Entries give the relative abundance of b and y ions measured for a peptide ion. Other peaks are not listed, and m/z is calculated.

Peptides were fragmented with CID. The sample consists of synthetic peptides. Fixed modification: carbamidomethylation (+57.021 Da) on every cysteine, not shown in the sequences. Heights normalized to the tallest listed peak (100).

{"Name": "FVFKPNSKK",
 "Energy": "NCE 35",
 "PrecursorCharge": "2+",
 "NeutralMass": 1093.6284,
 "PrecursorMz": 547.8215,
 "ms2": {"247.144": [40, "b(2)"],"275.208": [4, "y(2)"],"310.184": [8, "b(5)++"],"362.240": [2, "y(3)"],"367.205": [1, "b(6)++"],"394.213": [11, "b(3)"],"424.753": [72, "y(7)++"],"474.287": [26, "y(8)++"],"474.769": [26, "b(8)++"],"476.283": [3, "y(4)"],"522.307": [6, "b(4)"],"573.336": [94, "y(5)"],"619.360": [1, "b(5)"],"701.430": [30, "y(6)"],"733.403": [5, "b(6)"],"820.435": [9, "b(7)"],"848.499": [100, "y(7)"],"947.567": [9, "y(8)"],"948.530": [65, "b(8)"]}}

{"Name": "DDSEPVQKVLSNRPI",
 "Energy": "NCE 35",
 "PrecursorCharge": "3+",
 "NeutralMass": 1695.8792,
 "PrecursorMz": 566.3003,
 "ms2": {"193.132": [1, "y(3)++"],"229.155": [5, "y(2)"],"231.061": [11, "b(2)"],"250.153": [1, "y(4)++"],"293.669": [3, "y(5)++"],"318.093": [4, "b(3)"],"350.211": [10, "y(6)++"],"385.256": [5, "y(3)"],"399.745": [1, "y(7)++"],"447.136": [13, "b(4)"],"450.209": [9, "b(8)++"],"463.793": [10, "y(8)++"],"499.299": [54, "y(4)"],"499.743": [54, "b(9)++"],"527.822": [8, "y(9)++"],"544.189": [12, "b(5)"],"556.285": [69, "b(10)++"],"577.356": [3, "y(10)++"],"586.331": [90, "y(5)"],"599.801": [20, "b(11)++"],"625.883": [67, "y(11)++"],"643.257": [3, "b(6)"],"656.823": [1, "b(12)++"],"690.404": [21, "y(12)++"],"699.415": [49, "y(6)"],"733.920": [100, "y(13)++"],"734.873": [19, "b(13)++"],"771.316": [6, "b(7)"],"783.400": [4, "b(14)++"],"791.433": [16, "y(14)++"],"798.483": [3, "y(7)"],"899.411": [8, "b(8)"],"926.578": [8, "y(8)"],"998.479": [13, "b(9)"],"1111.563": [1, "b(10)"]}}

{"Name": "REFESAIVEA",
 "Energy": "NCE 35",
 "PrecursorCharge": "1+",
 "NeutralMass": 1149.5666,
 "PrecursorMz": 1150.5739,
 "ms2": {"433.219": [5, "b(3)"],"502.287": [1, "y(5)"],"562.262": [27, "b(4)"],"589.319": [1, "y(6)"],"649.294": [5, "b(5)"],"720.331": [8, "b(6)"],"833.415": [12, "b(7)"],"865.430": [1, "y(8)"],"932.484": [16, "b(8)"],"994.473": [1, "y(9)"],"1061.526": [100, "b(9)"]}}

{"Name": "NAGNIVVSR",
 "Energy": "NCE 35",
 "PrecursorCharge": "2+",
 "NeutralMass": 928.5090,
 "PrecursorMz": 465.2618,
 "ms2": {"175.119": [13, "y(1)"],"186.087": [41, "b(2)"],"243.109": [7, "b(3)"],"262.151": [35, "y(2)"],"287.190": [1, "y(5)++"],"344.211": [1, "y(6)++"],"357.152": [31, "b(4)"],"361.219": [40, "y(3)"],"372.722": [3, "y(7)++"],"408.240": [16, "y(8)++"],"460.288": [82, "y(4)"],"470.236": [5, "b(5)"],"569.304": [11, "b(6)"],"573.372": [43, "y(5)"],"668.373": [20, "b(7)"],"687.415": [21, "y(6)"],"744.436": [100, "y(7)"],"755.405": [12, "b(8)"],"815.473": [2, "y(8)"]}}

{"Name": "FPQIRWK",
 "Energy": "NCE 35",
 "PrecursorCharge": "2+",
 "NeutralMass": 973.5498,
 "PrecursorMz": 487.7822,
 "ms2": {"147.113": [1, "y(1)"],"245.128": [7, "b(2)"],"301.692": [1, "y(4)++"],"321.690": [1, "b(5)++"],"333.192": [4, "y(2)"],"365.722": [11, "y(5)++"],"373.187": [3, "b(3)"],"414.248": [100, "y(6)++"],"414.729": [49, "b(6)++"],"489.293": [1, "y(3)"],"602.377": [22, "y(4)"],"642.372": [7, "b(5)"],"730.436": [36, "y(5)"],"827.489": [6, "y(6)"],"828.452": [8, "b(6)"]}}

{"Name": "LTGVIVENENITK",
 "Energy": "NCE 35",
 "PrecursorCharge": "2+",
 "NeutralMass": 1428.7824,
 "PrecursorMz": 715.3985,
 "ms2": {"215.139": [3, "b(2)"],"248.160": [10, "y(2)"],"272.160": [3, "b(3)"],"361.245": [4, "y(3)"],"371.229": [29, "b(4)"],"424.211": [1, "y(7)++"],"473.746": [1, "y(8)++"],"475.287": [14, "y(4)"],"484.313": [24, "b(5)"],"530.288": [4, "y(9)++"],"579.822": [1, "y(10)++"],"583.381": [18, "b(6)"],"604.330": [6, "y(5)"],"608.333": [4, "y(11)++"],"658.856": [6, "y(12)++"],"718.373": [1, "y(6)"],"826.467": [2, "b(8)"],"847.416": [63, "y(7)"],"946.484": [100, "y(8)"],"955.509": [5, "b(9)"],"1059.568": [94, "y(9)"],"1069.552": [3, "b(10)"],"1158.636": [2, "y(10)"],"1182.636": [14, "b(11)"],"1215.658": [16, "y(11)"],"1283.684": [6, "b(12)"],"1316.706": [1, "y(12)"]}}

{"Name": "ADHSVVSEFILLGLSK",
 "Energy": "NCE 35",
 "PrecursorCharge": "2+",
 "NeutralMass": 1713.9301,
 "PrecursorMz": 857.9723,
 "ms2": {"324.130": [4, "b(3)"],"347.229": [7, "y(3)"],"404.250": [22, "y(4)"],"411.162": [14, "b(4)"],"413.190": [5, "b(8)++"],"510.231": [49, "b(5)"],"510.310": [49, "y(9)++"],"517.334": [22, "y(5)"],"599.809": [8, "b(11)++"],"609.299": [45, "b(6)"],"630.419": [49, "y(6)"],"652.895": [2, "y(12)++"],"684.862": [21, "b(13)++"],"696.331": [15, "b(7)"],"696.411": [15, "y(13)++"],"741.404": [6, "b(14)++"],"743.503": [19, "y(7)"],"784.920": [11, "b(15)++"],"822.454": [24, "y(15)++"],"825.374": [31, "b(8)"],"890.571": [16, "y(8)"],"972.442": [35, "b(9)"],"1019.614": [9, "y(9)"],"1085.526": [37, "b(10)"],"1106.646": [94, "y(10)"],"1198.610": [33, "b(11)"],"1205.714": [100, "y(11)"],"1304.782": [22, "y(12)"],"1311.694": [24, "b(12)"],"1368.716": [18, "b(13)"],"1481.800": [16, "b(14)"],"1568.832": [1, "b(15)"]}}

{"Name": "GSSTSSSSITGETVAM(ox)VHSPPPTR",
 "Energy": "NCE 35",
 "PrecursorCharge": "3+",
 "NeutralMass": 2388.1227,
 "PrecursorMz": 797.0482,
 "ms2": {"232.093": [1, "b(3)"],"276.167": [2, "y(2)"],"284.166": [2, "y(5)++"],"327.682": [2, "y(6)++"],"333.140": [4, "b(4)"],"373.219": [3, "y(3)"],"396.212": [4, "y(7)++"],"420.173": [4, "b(5)"],"445.746": [4, "y(8)++"],"470.272": [3, "y(4)"],"507.205": [5, "b(6)"],"519.263": [12, "y(9)++"],"554.782": [10, "y(10)++"],"567.325": [40, "y(5)"],"594.237": [6, "b(7)"],"604.316": [10, "y(11)++"],"654.357": [28, "y(6)"],"654.840": [28, "y(12)++"],"681.269": [5, "b(8)"],"719.361": [24, "y(13)++"],"747.872": [85, "y(14)++"],"791.416": [5, "y(7)"],"798.396": [1, "y(15)++"],"854.938": [46, "y(16)++"],"868.394": [5, "b(18)++"],"890.484": [4, "y(8)"],"895.400": [11, "b(10)"],"898.454": [60, "y(17)++"],"941.970": [93, "y(18)++"],"952.422": [2, "b(11)"],"960.436": [4, "b(20)++"],"985.486": [94, "y(19)++"],"1008.963": [2, "b(21)++"],"1029.002": [100, "y(20)++"],"1037.520": [1, "y(9)"],"1057.489": [3, "b(22)++"],"1079.526": [17, "y(21)++"],"1081.464": [5, "b(12)"],"1108.013": [3, "b(23)++"],"1108.557": [6, "y(10)"],"1123.042": [12, "y(22)++"],"1166.558": [1, "y(23)++"],"1182.512": [1, "b(13)"],"1207.625": [1, "y(11)"],"1281.580": [2, "b(14)"],"1308.673": [1, "y(12)"],"1352.618": [1, "b(15)"],"1499.653": [1, "b(16)"],"1598.721": [1, "b(17)"]}}

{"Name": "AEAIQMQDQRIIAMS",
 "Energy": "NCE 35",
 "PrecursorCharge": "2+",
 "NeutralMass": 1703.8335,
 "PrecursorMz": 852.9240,
 "ms2": {"272.124": [2, "b(3)"],"308.127": [2, "y(3)"],"385.208": [2, "b(4)"],"421.212": [3, "y(4)"],"467.245": [1, "y(8)++"],"513.267": [3, "b(5)"],"531.274": [1, "y(9)++"],"534.296": [3, "y(5)"],"586.280": [16, "b(10)++"],"642.822": [19, "b(11)++"],"644.307": [5, "b(6)"],"660.824": [1, "y(11)++"],"690.397": [9, "y(6)"],"699.364": [40, "b(12)++"],"717.366": [2, "y(12)++"],"734.882": [100, "b(13)++"],"752.884": [2, "y(13)++"],"772.366": [4, "b(7)"],"800.403": [72, "b(14)++"],"817.405": [6, "y(14)++"],"818.455": [4, "y(7)"],"887.393": [3, "b(8)"],"933.482": [4, "y(8)"],"1015.451": [3, "b(9)"],"1061.541": [4, "y(9)"],"1171.552": [6, "b(10)"],"1192.581": [4, "y(10)"],"1284.636": [11, "b(11)"],"1320.640": [3, "y(11)"],"1397.721": [22, "b(12)"],"1433.724": [1, "y(12)"],"1468.758": [4, "b(13)"]}}

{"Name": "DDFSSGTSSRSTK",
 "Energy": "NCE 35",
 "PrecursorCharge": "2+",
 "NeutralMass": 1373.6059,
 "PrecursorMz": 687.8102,
 "ms2": {"231.061": [1, "b(2)"],"248.160": [1, "y(2)"],"333.182": [1, "y(6)++"],"335.193": [2, "y(3)"],"378.130": [4, "b(3)"],"412.217": [2, "y(8)++"],"455.733": [4, "y(9)++"],"465.162": [4, "b(4)"],"491.294": [3, "y(4)"],"499.249": [17, "y(10)++"],"552.194": [4, "b(5)"],"564.234": [13, "b(11)++"],"572.783": [100, "y(11)++"],"578.326": [8, "y(5)"],"609.215": [3, "b(6)"],"614.757": [5, "b(12)++"],"630.297": [41, "y(12)++"],"665.358": [39, "y(6)"],"710.263": [2, "b(7)"],"766.405": [5, "y(7)"],"797.295": [2, "b(8)"],"823.427": [18, "y(8)"],"884.327": [1, "b(9)"],"910.459": [19, "y(9)"],"997.491": [11, "y(10)"],"1040.428": [3, "b(10)"],"1127.460": [2, "b(11)"],"1144.559": [1, "y(11)"],"1228.508": [8, "b(12)"]}}

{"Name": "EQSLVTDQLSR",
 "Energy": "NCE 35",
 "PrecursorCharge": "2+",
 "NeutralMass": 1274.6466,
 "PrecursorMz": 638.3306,
 "ms2": {"258.108": [3, "b(2)"],"262.151": [13, "y(2)"],"345.140": [1, "b(3)"],"360.188": [1, "y(6)++"],"375.235": [8, "y(3)"],"458.225": [2, "b(4)"],"466.264": [1, "y(8)++"],"503.294": [7, "y(4)"],"509.780": [4, "y(9)++"],"557.293": [8, "b(5)"],"618.321": [20, "y(5)"],"658.341": [1, "b(6)"],"719.368": [100, "y(6)"],"773.368": [2, "b(7)"],"818.437": [48, "y(7)"],"901.426": [1, "b(8)"],"931.521": [5, "y(8)"],"1014.510": [4, "b(9)"],"1018.553": [15, "y(9)"],"1101.542": [2, "b(10)"],"1146.611": [1, "y(10)"]}}

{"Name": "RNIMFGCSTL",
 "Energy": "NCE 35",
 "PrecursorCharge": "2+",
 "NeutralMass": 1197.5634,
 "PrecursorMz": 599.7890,
 "ms2": {"233.150": [18, "y(2)"],"271.151": [3, "b(2)"],"320.182": [16, "y(3)"],"360.187": [1, "b(6)++"],"384.235": [22, "b(3)"],"440.202": [17, "b(7)++"],"480.212": [19, "y(4)"],"483.718": [4, "b(8)++"],"515.276": [86, "b(4)"],"534.242": [60, "b(9)++"],"537.234": [69, "y(5)"],"662.344": [100, "b(5)"],"684.302": [76, "y(6)"],"719.366": [13, "b(6)"],"815.343": [27, "y(7)"],"879.396": [59, "b(7)"],"928.427": [3, "y(8)"],"966.428": [37, "b(8)"],"1042.470": [1, "y(9)"],"1067.476": [17, "b(9)"]}}

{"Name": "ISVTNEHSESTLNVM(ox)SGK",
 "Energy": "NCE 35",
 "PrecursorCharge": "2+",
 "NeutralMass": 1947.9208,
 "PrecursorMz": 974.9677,
 "ms2": {"291.166": [12, "y(3)"],"300.192": [1, "b(3)"],"401.239": [6, "b(4)"],"438.202": [38, "y(4)"],"515.282": [5, "b(5)"],"537.270": [21, "y(5)"],"541.263": [2, "y(10)++"],"542.749": [1, "b(10)++"],"593.273": [3, "b(11)++"],"644.325": [13, "b(6)"],"651.313": [60, "y(6)"],"653.309": [13, "y(12)++"],"706.836": [7, "b(13)++"],"717.830": [4, "y(13)++"],"756.370": [12, "b(14)++"],"764.397": [39, "y(7)"],"774.852": [20, "y(14)++"],"781.384": [64, "b(7)"],"825.375": [65, "y(15)++"],"865.445": [32, "y(8)"],"868.416": [43, "b(8)"],"873.404": [1, "b(16)++"],"874.910": [52, "y(16)++"],"901.915": [8, "b(17)++"],"918.426": [25, "y(17)++"],"952.477": [67, "y(9)"],"997.458": [42, "b(9)"],"1081.519": [41, "y(10)"],"1084.491": [23, "b(10)"],"1168.551": [100, "y(11)"],"1185.538": [15, "b(11)"],"1298.622": [43, "b(12)"],"1305.610": [81, "y(12)"],"1412.665": [26, "b(13)"],"1434.653": [20, "y(13)"],"1511.734": [59, "b(14)"],"1548.696": [10, "y(14)"],"1649.744": [6, "y(15)"],"1658.769": [17, "b(15)"],"1745.801": [4, "b(16)"],"1748.812": [1, "y(16)"],"1802.823": [1, "b(17)"]}}

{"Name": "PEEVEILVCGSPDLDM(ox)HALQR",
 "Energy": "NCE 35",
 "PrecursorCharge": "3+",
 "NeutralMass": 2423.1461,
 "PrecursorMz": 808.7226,
 "ms2": {"227.103": [2, "b(2)"],"244.153": [1, "y(4)++"],"303.178": [5, "y(2)"],"312.682": [2, "y(5)++"],"356.145": [27, "b(3)"],"386.200": [7, "y(6)++"],"416.262": [8, "y(3)"],"443.714": [3, "y(7)++"],"455.214": [30, "b(4)"],"487.299": [14, "y(4)"],"500.256": [14, "y(8)++"],"557.769": [3, "y(9)++"],"584.256": [30, "b(5)"],"606.296": [48, "y(10)++"],"624.358": [9, "y(5)"],"649.812": [22, "y(11)++"],"678.322": [45, "y(12)++"],"697.340": [42, "b(6)"],"758.338": [89, "y(13)++"],"771.393": [13, "y(6)"],"864.414": [100, "y(15)++"],"886.420": [9, "y(7)"],"909.493": [28, "b(8)"],"920.956": [70, "y(16)++"],"985.477": [78, "y(17)++"],"999.504": [10, "y(8)"],"1004.953": [3, "b(18)++"],"1035.011": [43, "y(18)++"],"1061.495": [1, "b(19)++"],"1069.523": [12, "b(9)"],"1114.531": [3, "y(9)"],"1125.525": [5, "b(20)++"],"1126.545": [5, "b(10)"],"1211.584": [22, "y(10)"],"1213.577": [12, "b(11)"],"1298.616": [3, "y(11)"],"1310.630": [1, "b(12)"],"1355.637": [4, "y(12)"],"1425.657": [4, "b(13)"],"1515.668": [3, "y(13)"],"1538.741": [1, "b(14)"],"1653.768": [1, "b(15)"],"1727.820": [1, "y(15)"],"1800.803": [1, "b(16)"]}}